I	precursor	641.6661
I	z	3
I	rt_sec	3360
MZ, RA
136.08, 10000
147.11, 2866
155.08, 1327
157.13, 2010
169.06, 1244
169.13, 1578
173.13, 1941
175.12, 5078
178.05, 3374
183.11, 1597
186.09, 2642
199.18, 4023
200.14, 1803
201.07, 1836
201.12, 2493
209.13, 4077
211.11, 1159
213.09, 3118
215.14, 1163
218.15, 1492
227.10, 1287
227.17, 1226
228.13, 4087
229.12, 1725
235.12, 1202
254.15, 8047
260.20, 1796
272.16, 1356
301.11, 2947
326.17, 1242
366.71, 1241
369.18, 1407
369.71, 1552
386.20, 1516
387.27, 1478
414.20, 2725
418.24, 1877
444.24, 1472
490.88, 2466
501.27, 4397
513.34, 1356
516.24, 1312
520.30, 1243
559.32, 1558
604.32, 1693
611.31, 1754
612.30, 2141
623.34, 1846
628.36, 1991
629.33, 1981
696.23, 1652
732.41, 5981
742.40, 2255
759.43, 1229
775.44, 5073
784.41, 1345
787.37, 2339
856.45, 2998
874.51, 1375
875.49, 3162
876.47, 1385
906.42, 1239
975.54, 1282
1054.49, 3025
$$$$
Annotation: [(147.11, "y1"), (200.14, "a2"), (201.12, "y2-NH3"), (211.11, "b2-NH3"), (218.15, "y2"), (228.13, "b2"), (326.17, "PDI internal"), (414.20, "ANLD internal"), (444.24, "y4"), (501.27, "y5"), (611.31, "y6-H2O"), (612.30, "y6-NH3"), (629.33, "y6"), (742.40, "y7"), (856.45, "y8")]
Rank 1: VQANLDTPDINIQGPEAK, probability 90%
Modifications: none; Elemental formula: C82H135N23O30; Monoisotopic mass: 1921.9745 Da; Error: +1.0 ppm; Intensity explained: 23%; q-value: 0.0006; Source protein: AHNAK nucleoprotein (Ahnak, A0ABK0LFP9); Position in protein: 4966-4983; Protein's organism: Rattus norvegicus; Measured neutral mass: 1921.976 Da

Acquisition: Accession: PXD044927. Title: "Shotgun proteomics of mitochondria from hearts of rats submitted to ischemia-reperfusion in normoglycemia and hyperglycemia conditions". The sample material stems from Rattus norvegicus. Sample details: material: cardiac mitochondria; treatment: ex vivo ischemia-reperfusion; medium: hyperglycemic Krebs-Henseleit buffer. Enzyme: trypsin. Recorded on Q Exactive HF.